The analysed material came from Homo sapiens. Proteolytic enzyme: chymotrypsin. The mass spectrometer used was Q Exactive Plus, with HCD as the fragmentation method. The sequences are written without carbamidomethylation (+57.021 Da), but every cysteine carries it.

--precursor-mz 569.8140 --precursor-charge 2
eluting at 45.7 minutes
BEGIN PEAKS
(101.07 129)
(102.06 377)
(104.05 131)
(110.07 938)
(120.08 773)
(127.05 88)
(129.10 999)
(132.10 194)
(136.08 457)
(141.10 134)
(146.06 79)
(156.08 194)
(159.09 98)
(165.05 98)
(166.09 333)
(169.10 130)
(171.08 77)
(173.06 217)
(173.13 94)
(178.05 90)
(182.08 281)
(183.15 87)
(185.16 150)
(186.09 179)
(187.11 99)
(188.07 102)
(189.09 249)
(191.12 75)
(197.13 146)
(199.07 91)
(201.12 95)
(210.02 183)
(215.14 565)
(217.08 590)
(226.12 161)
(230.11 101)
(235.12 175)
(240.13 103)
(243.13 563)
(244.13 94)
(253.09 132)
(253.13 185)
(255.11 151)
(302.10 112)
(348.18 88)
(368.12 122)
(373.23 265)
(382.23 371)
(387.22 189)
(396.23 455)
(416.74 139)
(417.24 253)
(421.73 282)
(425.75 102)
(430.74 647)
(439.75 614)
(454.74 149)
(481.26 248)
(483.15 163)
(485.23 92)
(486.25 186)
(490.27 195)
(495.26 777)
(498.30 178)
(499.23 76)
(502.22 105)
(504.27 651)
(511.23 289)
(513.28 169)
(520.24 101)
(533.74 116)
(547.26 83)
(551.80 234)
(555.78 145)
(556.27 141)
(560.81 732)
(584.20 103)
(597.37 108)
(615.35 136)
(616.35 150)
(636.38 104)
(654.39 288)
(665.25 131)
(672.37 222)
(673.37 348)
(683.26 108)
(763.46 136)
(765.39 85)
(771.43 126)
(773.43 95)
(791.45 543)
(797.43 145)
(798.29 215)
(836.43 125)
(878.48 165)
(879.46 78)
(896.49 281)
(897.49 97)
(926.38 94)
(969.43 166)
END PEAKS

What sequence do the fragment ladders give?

Precursor m/z 569.8140 at 2+ works out to 1137.613 Da neutral mass.

Take water plus a proton (19.018) as the start and read the y series from the C-terminus:
y1 132.10: +113.08 = L/I
y3 348.18: +216.08 = a gap, perhaps D + T, or E + S
y4 485.23: +137.05 = H
y? 797.43: +312.20 = perhaps R + R
y? 896.49: +99.06 = V
The gap from the last y ion to the whole peptide (MH+) is 242.13, which corresponds to a gap, perhaps E + L/I, or K + N

b series, N-terminal end first, starting from the mass of a proton (1.007):
b2 243.13: +242.12 = a gap, perhaps E + L/I, or K + N
b4 498.30: +255.17 = a gap, perhaps R + V
b5 597.37: +99.07 = V
b6 654.39: +57.02 = G
b7 791.45: +137.06 = H
b8 878.48: +87.03 = S
Subtracting water and the last b ion from MH+: 242.13 = a gap, perhaps E + L/I, or K + N

Given the precursor mass, the b ion at 498.30 and the y ion at 797.43 break bonds that are 156.10 apart: R
Given the precursor mass, the b ion at 878.48 and the y ion at 132.10 break bonds that are 129.05 apart: E

These steps get as far as {242.12}VRVGHSEL, leaving the gaps open. Any L could be I.

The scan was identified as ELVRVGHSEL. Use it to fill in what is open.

242.12 Da is EL, whose residues add up to 242.127.
Total: 1137.614 Da calculated, 1137.613 Da from the precursor.

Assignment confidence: 99%
Ion assignments:
y1: 132.10
y3: 348.18
y4: 485.23
y7: 797.43
y8: 896.49
b2: 243.13
b4: 498.30
b5: 597.37
b6: 654.39
b7: 791.45
b7++: 396.23
b8: 878.48
b8++: 439.75
b9++: 504.27
y8-NH3: 879.46
b6-H2O: 636.38
b7-H2O: 773.43
b7-H2O++: 387.22
b8-H2O++: 430.74
b9-H2O++: 495.26
a1: 102.06
a2: 215.14
a7: 763.46
precursor-H2O++: 560.81
Imm-H: 110.07